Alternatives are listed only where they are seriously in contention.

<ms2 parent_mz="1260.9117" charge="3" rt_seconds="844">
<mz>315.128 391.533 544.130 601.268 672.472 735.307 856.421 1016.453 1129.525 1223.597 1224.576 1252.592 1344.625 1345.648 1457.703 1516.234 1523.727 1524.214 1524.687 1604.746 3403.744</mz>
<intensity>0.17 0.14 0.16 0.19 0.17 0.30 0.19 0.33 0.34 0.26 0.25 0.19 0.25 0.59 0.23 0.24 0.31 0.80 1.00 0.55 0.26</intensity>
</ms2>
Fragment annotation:
856.421	y7
1016.453	y8 +C[Carbamidomethyl]
1129.525	y9 +I
1344.625	y11 +SQ
1457.703	y12 +I
1223.597	y22²⁺
1523.727	y27²⁺
735.307	b6
601.268	int(PTC[Carbamidomethyl]LE)
Top candidate: IGEQFC[Carbamidomethyl]PTC[Carbamidomethyl]LEPISSMSASDIISQIC[Carbamidomethyl]HLEENSK
ID confidence: 60%
Other contenders: another sequence or form (prob. 40%)
Measured neutral mass: 3779.713 Da

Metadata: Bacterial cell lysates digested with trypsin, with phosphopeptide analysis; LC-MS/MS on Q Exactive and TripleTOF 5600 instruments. Recorded for this sample: organism: Helicobacter pylori. Cleavage enzyme: trypsin.